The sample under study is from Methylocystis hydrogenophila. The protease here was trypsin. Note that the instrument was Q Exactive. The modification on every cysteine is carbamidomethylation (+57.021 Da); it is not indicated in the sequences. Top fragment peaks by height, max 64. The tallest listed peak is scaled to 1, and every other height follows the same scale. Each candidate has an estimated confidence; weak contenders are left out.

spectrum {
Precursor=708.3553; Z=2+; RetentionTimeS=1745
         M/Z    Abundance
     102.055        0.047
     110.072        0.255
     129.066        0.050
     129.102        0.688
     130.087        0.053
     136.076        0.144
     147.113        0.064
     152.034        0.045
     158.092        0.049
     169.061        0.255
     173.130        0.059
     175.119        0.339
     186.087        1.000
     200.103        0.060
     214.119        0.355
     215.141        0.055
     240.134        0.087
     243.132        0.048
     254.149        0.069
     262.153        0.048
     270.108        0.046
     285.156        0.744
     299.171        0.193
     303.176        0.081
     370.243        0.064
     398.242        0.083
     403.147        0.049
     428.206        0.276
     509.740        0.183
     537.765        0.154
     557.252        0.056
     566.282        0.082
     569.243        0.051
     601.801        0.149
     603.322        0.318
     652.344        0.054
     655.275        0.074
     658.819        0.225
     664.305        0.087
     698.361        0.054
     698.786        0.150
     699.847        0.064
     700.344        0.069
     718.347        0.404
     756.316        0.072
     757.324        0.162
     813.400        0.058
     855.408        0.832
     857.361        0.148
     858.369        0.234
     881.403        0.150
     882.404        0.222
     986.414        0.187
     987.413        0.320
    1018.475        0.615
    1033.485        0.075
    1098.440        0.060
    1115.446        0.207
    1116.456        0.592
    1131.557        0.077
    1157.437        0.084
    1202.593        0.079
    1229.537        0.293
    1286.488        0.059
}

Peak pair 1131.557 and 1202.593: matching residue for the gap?
For a gap of 71.036, the match is alanine (A), with residue mass 71.037.

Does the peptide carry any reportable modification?
No, none to report.

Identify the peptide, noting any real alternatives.
VNALYHDSNVAGR [0.99]

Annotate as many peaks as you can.
  110.072 immonium H
  129.066 internal AG
  136.076 immonium Y
  158.092 y1-NH3
  175.119 y1
  214.119 b2
  285.156 b3
  303.176 y3
  370.243 a4
  398.242 b4
  428.206 y8++
  509.740 y9++
  566.282 y10++
  601.801 y11++
  603.322 y6
  658.819 y12++
  698.361 b6
  699.847 precursor-NH3++
  700.344 y7-H2O
  718.347 y7
  855.408 y8
  882.404 b8-H2O
  1018.475 y9
  1131.557 y10
  1202.593 y11
Another precursor seems to contribute: GQIEETTSDYDR, 2+, precursor 707.31. Ions: b2 186.087, b3 299.171, y6 756.316, y7 857.361, y8 986.414, y9 1115.446